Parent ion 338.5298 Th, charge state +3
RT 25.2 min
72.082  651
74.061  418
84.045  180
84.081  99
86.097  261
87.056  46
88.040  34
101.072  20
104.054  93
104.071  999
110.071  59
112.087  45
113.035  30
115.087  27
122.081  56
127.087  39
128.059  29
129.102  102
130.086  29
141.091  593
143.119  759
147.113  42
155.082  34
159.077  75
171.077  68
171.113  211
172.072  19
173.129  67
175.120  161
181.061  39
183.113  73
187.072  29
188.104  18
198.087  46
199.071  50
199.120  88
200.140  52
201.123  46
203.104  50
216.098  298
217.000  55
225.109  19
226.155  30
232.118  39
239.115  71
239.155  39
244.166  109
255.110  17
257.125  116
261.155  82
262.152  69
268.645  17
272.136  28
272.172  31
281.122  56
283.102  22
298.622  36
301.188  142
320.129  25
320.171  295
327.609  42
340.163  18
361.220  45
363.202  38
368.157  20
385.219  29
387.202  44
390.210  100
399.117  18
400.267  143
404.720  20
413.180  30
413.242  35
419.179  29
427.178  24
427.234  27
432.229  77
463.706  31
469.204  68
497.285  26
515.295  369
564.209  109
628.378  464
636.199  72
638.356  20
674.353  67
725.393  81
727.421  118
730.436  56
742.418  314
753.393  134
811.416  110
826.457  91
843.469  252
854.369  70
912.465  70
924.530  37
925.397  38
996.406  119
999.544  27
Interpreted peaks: y1 = 147.113, y1²⁺ = 74.061, y2 = 244.166, y3 = 400.267, y4 = 515.295, y5 = 628.378, y6 = 742.418, y7 = 843.469, b2 = 171.113, y1-H2O = 129.102, y1-NH3 = 130.086, y2-H2O = 226.155, y4-H2O = 497.285, y6-NH3 = 725.393, y6-NH3²⁺ = 363.202, y8-H2O = 924.530, b7-NH3 = 753.393, a2 = 143.119, int. VT-CO = 173.129, int. VT-H2O = 183.113, int. TN-CO = 188.104, int. TN-H2O = 198.087, int. VT = 201.123, int. TN = 216.098, int. DR = 272.136, int. IDR = 385.219, immonium V = 72.082, immonium K-NH3 = 84.081, immonium L/I = 86.097, immonium N = 87.056, immonium D = 88.040, immonium R-NH3 = 112.087
Proposed peptide: AVTNIDRPK - near certain, 99%
Modified residues: none
Elemental formula: C43H76N14O14
Mass error: +1.0 ppm
Share of listed intensity explained: 49%
Bonds covered: 7 of 8
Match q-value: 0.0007
Source protein: Fibronectin (FN1, P02751)
Species: Homo sapiens
Measured neutral mass: 1012.568 Da
Probably mixed in: TTHEIMGPK, charge 3, m/z 338.51; its peaks: b2 = 203.104, y3 = 301.188, b3 = 340.163, y4 = 432.229, b4 = 469.204, y6 = 674.353, y7 = 811.416, y8 = 912.465

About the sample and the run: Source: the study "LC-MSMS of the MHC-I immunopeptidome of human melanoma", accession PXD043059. Taxon: Homo sapiens. Sample conditions: extract: MHC class I immunoprecipitated peptides. Take into account that no protease digestion was applied to these peptides. The peptides were measured on orbitrap.